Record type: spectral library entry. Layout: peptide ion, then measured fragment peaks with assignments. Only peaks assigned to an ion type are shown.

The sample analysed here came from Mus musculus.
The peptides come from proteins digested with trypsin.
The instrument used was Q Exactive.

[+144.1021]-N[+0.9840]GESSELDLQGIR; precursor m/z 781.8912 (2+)
145.108	132	tag ion
158.092	143	y1-NH3
175.119	475	y1
201.124	44	int. LD-CO
217.082	42	int. ES
229.118	46	int. LD
242.150	59	int. LQ
260.136	305	b1
271.176	77	y2-NH3
288.203	54	y2
299.171	99	int. LQG
317.158	103	b2
328.198	89	y3-NH3
345.224	120	y3
418.206	152	a3
428.190	42	b3-H2O
445.193	42	int. SELD
446.200	217	b3
456.256	87	y4-NH3
473.283	77	y4
505.237	64	a4
515.222	65	b4-H2O
533.232	106	b4
569.341	52	y5-NH3
586.367	999	y5
592.270	43	a5
602.254	71	b5-H2O
620.264	80	b5
701.394	99	y6
721.313	63	a6
731.298	74	b6-H2O
749.308	248	b6
772.886	48	precursor-H2O^2
814.478	163	y7
862.392	70	b7
943.520	73	y8
959.409	52	b8-H2O
977.419	423	b8
1030.554	135	y9
1090.503	41	b9
1117.584	223	y10
1246.622	43	y11
1285.632	56	y12-H2O
1303.649	447	y12
Assignment confidence: secure